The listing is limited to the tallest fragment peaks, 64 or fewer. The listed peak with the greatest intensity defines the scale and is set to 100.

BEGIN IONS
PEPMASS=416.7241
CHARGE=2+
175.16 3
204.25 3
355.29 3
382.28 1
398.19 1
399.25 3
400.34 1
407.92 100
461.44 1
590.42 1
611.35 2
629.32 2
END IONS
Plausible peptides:
#1 ELEKEGK (secure)
Mods: none; Calculated mass: 831.4338 Da; Precursor error: -0.2 ppm; Explained intensity: 90%; Backbone bonds with an ion: 1 of 6; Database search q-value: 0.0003; Measured neutral mass: 831.434 Da
Explained peaks:
| m/z | ion |
|---|---|
| 204.25 | y2 |
| 355.29 | b3-NH3 |
| 407.92 | parent-H2O²⁺ |
| 611.35 | b5-H2O |
| 629.32 | b5 |

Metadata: Species in the dataset: Bathymodiolus thermophilus and Bathymodiolus azoricus. Experimental condition: material: gill tissue. The digesting enzyme was trypsin. Fragments were measured at unit resolution, so match them within 0.5 m/z.